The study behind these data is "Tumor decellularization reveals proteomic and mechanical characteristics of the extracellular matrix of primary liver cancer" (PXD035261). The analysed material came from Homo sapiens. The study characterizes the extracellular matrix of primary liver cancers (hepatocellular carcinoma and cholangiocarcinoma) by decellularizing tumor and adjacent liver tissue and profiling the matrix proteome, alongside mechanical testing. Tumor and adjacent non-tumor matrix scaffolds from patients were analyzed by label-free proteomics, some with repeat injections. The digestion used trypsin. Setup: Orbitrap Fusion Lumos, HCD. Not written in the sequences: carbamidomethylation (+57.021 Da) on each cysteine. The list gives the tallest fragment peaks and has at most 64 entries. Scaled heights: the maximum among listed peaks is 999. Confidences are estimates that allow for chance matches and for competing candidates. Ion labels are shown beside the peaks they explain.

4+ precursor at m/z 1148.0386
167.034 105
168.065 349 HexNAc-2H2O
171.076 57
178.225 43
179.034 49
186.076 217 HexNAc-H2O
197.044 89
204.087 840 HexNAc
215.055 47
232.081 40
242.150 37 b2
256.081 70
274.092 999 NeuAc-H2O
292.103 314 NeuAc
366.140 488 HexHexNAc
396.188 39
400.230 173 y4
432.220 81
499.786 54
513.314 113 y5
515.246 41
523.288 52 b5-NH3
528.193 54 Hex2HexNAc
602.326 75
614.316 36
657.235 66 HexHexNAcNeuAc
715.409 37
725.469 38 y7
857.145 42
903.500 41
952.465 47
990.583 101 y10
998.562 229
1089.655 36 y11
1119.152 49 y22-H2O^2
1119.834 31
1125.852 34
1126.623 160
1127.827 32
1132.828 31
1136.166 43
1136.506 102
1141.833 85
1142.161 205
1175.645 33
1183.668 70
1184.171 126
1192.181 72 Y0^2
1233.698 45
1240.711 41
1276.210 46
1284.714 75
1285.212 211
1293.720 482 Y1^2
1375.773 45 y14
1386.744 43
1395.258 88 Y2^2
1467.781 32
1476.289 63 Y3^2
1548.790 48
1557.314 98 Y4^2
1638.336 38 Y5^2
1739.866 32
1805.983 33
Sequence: QLINALQIN(+2204.77)NTAVGHALVLPAGR as its M+1 isotope 90%
Mods: an N-glycan of composition HexNAc4Hex5NeuAc2 on N9 | Formula: C189H315N39O91 | Monoisotopic mass: 4587.1220 Da | Matched intensity: 63% | Cleavages seen: 7 of 22 | Protein: Collagen alpha-3(VI) chain (COL6A3, P12111) | Position in protein: 2550-2572 | Measured neutral mass: 4588.125 Da (M+1 peak) | Stretches of unproven order: Q1-L2, I3-N9, N10-A12, G14-A16, L17-V18, P20-R23